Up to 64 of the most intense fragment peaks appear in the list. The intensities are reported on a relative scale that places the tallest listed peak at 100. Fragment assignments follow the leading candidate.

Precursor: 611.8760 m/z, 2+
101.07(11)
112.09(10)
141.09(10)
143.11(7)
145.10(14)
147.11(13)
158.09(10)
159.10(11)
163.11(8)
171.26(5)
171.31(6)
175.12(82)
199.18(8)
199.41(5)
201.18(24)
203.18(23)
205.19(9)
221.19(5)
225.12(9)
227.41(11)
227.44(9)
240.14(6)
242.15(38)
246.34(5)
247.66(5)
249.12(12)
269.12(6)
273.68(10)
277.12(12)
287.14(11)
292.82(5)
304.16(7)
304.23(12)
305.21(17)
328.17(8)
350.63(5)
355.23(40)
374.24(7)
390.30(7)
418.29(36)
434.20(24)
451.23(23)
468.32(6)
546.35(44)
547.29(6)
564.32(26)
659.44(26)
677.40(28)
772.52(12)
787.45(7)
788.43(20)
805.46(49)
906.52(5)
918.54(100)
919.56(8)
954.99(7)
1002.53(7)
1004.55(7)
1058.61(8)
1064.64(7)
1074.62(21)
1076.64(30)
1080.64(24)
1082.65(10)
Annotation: y1 = 175.12 | y6 = 805.46 | b2 = 546.35 | internal-QLI = 355.23 | internal-QL = 242.15 | b1 = 418.29 | y5 = 677.40 | b3 = 659.44 | y4 = 564.32 | y3-NH3 = 434.20 | y3 = 451.23 | y6-NH3 = 788.43 | b4 = 772.52 | y2-NH3 = 287.14 | immonium Q = 101.07 | y1-NH3 = 158.09 | immonium R-NH3 = 112.09 | y2 = 304.16 | y6-H2O = 787.45 | a1 = 390.30 | internal-LIF = 374.24 | y4-NH3 = 547.29
Plausible peptides:
#1 (itraq8)-IQLIFER: 99%
Modified residues: an iTRAQ 8-plex tag on the N-terminus | Formula: C50[13C]7H95N14[15N]O14 | Bond coverage: 6 of 6 | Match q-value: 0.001 | Measured neutral mass: 1221.737 Da

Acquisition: Taxon: Capra hircus. Sample conditions: strain: Anhui white goat; material: ovary; itraq mix: prepubertal and pubertal ovaries. Digestion of the proteins employed trypsin. What were the spectra measured on? Q Exactive HF.